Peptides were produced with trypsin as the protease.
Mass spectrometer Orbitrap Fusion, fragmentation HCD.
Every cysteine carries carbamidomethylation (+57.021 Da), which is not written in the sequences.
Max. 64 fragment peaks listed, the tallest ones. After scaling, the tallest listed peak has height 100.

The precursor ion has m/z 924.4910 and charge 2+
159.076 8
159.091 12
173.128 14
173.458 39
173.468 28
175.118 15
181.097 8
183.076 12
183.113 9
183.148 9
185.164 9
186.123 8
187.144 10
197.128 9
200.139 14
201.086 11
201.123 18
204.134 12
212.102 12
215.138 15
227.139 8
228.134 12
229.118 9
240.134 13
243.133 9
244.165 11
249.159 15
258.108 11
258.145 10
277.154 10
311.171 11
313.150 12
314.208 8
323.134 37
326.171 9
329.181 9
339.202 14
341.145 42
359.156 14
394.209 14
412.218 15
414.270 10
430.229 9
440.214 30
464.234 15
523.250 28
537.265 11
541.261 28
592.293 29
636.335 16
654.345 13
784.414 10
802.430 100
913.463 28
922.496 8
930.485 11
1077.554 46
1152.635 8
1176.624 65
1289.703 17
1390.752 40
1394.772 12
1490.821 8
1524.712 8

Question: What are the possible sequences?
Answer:
- EAGTVTIVFQPIGASTEK [99%]

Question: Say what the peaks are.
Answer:
- 159.076: GT internal
- 173.128: TV-CO internal
- 183.076: b2-H2O
- 183.113: TV-H2O internal
- 187.144: TI-CO internal
- 197.128: TI-H2O internal
- 201.086: b2
- 201.123: TV internal
- 215.138: TI internal
- 258.108: b3
- 258.145: y2-H2O
- 314.208: VTI internal
- 329.181: AGTV internal
- 339.202: QPI internal
- 341.145: b4-H2O
- 359.156: b4
- 440.214: b5-H2O
- 464.234: y4
- 541.261: b6-H2O
- 592.293: y6
- 654.345: b7-H2O
- 784.414: y8-H2O
- 802.430: y8
- 913.463: y9-NH3
- 930.485: y9
- 1077.554: y10
- 1176.624: y11
- 1289.703: y12
- 1390.752: y13